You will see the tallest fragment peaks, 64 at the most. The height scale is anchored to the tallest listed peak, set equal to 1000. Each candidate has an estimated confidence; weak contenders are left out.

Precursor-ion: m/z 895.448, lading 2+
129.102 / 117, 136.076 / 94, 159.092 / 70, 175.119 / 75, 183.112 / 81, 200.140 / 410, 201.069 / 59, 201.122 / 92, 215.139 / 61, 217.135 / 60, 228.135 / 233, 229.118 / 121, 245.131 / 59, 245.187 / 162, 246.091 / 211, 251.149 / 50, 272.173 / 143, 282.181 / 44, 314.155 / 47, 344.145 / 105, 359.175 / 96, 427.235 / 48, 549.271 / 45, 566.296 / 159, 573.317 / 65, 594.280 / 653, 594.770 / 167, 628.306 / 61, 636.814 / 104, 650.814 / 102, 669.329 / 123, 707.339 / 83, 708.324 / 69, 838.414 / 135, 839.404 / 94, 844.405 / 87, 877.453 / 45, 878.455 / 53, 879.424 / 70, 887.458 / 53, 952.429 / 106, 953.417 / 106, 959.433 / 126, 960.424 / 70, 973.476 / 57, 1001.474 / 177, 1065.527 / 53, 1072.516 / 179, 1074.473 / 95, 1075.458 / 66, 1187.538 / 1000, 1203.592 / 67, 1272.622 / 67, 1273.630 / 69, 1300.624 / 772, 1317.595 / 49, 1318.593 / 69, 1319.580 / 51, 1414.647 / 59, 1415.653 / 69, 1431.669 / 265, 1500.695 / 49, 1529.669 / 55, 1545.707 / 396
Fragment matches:
- 136.076: Y immonium
- 200.140: NI-CO internal
- 201.122: a2
- 217.135: PF-CO internal
- 228.135: NI internal
- 229.118: b2
- 245.131: PF internal
- 245.187: y2
- 246.091: MN internal
- 251.149: IH internal
- 344.145: b3
- 359.175: LMN internal
- 566.296: a5
- 594.280: b5
- 650.814: b11^2
- 707.339: b12-H2O^2
- 838.414: b7
- 973.476: a8
- 1001.474: b8
- 1072.516: b9
- 1187.538: b10
- 1272.622: a11
- 1273.630: a11 iso1
- 1300.624: b11
- 1431.669: b12
- 1545.707: b13
Proposed sequence: LDDIHPFYADLMNIL
Confidence: 99%
Mods: none
Intensity explained: 67%
Backbone bonds with an ion: 10 of 14
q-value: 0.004
Protein: GTP-binding protein 4 (GTPBP4, Q9BZE4)
Location: 72-86
Measured neutral mass: 1788.881 Da
Order not fixed by the main ion series: L1-D2, I4-H5, P6-F7

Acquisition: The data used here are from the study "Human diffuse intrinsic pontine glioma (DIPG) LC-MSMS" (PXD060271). The sample originates from Homo sapiens. Proteolytic enzyme: trypsin. Run on Q Exactive HF, fragmented with HCD.